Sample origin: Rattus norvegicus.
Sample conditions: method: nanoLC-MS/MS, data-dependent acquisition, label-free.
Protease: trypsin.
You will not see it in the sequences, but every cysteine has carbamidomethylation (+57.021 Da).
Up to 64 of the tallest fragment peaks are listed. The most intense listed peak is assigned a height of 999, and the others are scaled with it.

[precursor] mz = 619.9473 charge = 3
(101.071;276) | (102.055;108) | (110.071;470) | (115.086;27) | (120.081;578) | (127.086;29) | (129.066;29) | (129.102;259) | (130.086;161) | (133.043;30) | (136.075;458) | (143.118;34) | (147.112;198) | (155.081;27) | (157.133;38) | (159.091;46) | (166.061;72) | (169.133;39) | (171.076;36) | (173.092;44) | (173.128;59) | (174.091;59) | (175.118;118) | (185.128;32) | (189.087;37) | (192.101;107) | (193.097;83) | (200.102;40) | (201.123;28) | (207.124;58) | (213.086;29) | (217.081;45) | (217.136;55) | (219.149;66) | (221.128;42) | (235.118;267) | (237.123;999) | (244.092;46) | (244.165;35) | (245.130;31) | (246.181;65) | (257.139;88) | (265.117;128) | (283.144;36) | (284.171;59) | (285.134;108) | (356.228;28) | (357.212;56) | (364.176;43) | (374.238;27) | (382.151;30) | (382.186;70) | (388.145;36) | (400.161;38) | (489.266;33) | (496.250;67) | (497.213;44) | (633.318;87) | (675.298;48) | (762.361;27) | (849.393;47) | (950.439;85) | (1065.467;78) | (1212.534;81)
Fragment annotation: 147.112 y1 +K, 246.181 y2 +V, 374.238 y3 +Q, 489.266 y4 +D, 633.318 y6 +GS, 762.361 y7 +E, 849.393 y8 +S, 950.439 y9 +T, 1065.467 y10 +N[Deamidated], 1212.534 y11 +F, 675.298 y12²⁺ +H, 265.117 b2 +TY, 129.102 y1-H2O, 130.086 y1-NH3, 356.228 y3-H2O, 357.212 y3-NH3, 237.123 a2, 171.076 int. TS-H2O, 189.087 int. TS, 207.124 int. PH-CO, 217.081 int. N[Deamidated]T, 235.118 int. PH, 244.092 int. DQ, 245.130 int. FP, 257.139 int. HF-CO, 285.134 int. HF, 382.186 int. FPH, 388.145 int. GSDQ, 400.161 int. HFN[Deamidated], 497.213 int. PHFN[Deamidated], 101.071 Q immonium, 102.055 E immonium, 110.071 H immonium, 120.081 F immonium, 136.075 Y immonium
Best hit: TYFPHFN[Deamidated]TSEGSDQVK
Confidence: confident, 99%
Other contenders: none in contention
Formula: C83H116N20O29 | Monoisotopic mass: 1856.8217 Da | Error: -0.9 ppm | Explained intensity: 79% | Bond coverage: 12 of 15 | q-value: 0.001 | Order not fixed by the main ion series: T1-Y2, F3-P4, G11-S12